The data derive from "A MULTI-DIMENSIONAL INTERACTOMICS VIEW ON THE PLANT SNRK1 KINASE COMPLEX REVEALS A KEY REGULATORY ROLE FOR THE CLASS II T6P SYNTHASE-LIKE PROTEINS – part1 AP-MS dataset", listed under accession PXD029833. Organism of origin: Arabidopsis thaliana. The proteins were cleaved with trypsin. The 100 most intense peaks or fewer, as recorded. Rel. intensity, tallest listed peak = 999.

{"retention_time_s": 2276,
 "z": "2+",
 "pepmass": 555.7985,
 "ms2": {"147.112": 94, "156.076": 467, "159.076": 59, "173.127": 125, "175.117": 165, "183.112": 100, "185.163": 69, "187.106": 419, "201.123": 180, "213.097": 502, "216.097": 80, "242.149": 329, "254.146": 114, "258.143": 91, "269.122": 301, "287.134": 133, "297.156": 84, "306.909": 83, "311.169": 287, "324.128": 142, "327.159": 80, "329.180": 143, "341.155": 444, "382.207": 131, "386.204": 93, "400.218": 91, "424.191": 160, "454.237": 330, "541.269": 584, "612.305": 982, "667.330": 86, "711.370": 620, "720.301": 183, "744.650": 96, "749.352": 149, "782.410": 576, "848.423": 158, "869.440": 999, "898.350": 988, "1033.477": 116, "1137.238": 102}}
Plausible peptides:
1) GAISAVASIQGH (confidence 0.99)
Calculated monoisotopic mass: 1109.5829 Da; Precursor error: -0.4 ppm; Share of listed intensity explained: 67%; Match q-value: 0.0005; Neutral mass: 1109.582 Da; Residues the ladder does not order: G1-I3
Fragment ions: 869.440: y9; 612.305: y6; 711.370: y7; 541.269: y5; 782.410: y8; 213.097: y2; 156.076: y1; 341.155: y3; 454.237: y4; 242.149: b3; 311.169: b4-H2O; 201.123: int(IS); 329.180: b4; 324.128: y3-NH3; 382.207: b5-H2O; 173.127: int(IS-CO); 183.112: int(IS-H2O); 386.204: int(SIQG); 258.143: int(SAV); 400.218: b5; 159.076: int(SA)